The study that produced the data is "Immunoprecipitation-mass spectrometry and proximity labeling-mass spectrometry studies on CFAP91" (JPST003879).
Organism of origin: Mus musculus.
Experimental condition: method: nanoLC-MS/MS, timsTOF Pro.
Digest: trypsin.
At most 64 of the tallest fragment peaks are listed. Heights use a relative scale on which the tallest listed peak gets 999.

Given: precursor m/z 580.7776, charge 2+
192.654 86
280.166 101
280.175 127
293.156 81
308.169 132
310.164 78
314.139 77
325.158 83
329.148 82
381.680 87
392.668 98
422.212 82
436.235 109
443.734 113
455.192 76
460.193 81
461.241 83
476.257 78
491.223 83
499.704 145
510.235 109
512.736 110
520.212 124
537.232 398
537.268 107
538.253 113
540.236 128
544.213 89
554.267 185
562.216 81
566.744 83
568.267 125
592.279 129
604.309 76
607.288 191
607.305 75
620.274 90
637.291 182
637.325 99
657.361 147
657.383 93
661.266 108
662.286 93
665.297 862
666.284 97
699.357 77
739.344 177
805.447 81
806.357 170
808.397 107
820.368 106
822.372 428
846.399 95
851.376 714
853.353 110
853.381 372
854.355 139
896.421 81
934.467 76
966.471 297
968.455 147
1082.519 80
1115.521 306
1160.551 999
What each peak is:
m/z 739.344: y5
m/z 853.381: y6
m/z 966.471: y7
m/z 308.169: b2
m/z 422.212: b3
m/z 537.232: b4
m/z 665.297: b5
m/z 851.376: b6
m/z 607.288: y4-NH3
m/z 520.212: b4-NH3
m/z 280.175: a2
m/z 1160.551: p
m/z 544.213: internal-NDQW
Candidate peptides:
  (+57.02)-HLNDQWYK - 0.60
  H(+57.02)LNDQWYK - 0.25
The site of the modification is ambiguous.
Species: Mus musculus